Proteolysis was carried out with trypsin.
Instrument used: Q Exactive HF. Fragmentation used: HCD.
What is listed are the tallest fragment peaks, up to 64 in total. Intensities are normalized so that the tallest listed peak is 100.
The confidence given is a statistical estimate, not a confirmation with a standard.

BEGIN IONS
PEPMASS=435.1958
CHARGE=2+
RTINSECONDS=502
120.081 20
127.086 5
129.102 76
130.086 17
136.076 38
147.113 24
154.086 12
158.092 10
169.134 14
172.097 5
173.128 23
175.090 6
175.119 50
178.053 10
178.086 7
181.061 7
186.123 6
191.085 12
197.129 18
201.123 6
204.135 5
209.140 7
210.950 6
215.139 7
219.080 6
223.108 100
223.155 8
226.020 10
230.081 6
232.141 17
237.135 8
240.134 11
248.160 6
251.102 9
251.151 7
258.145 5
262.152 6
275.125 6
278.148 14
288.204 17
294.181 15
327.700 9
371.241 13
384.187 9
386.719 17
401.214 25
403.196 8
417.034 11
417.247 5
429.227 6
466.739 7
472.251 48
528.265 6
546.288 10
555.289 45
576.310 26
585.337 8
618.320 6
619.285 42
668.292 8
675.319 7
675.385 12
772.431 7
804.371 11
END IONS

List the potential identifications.
SYM(ox)APER
Reliability: good

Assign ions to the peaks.
136.076 Imm-Y, 158.092 y1-NH3, 175.119 y1, 223.108 a2, 251.102 b2, 384.187 y3-NH3, 401.214 y3, 403.196 precursor-CH4SO²⁺, 472.251 y4, 555.289 y5-CH4SO, 619.285 y5

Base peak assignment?
Assignment for m/z 223.108: a2, i.e. the first 2 residues (SY), charge 1+, minus CO.

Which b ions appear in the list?
b2.

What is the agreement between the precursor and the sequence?
The error is +2.5 ppm, given a calculated m/z of 435.1947.

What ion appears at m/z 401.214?
m/z 401.214 represents y3, namely the last 3 residues (PER), charge 1+.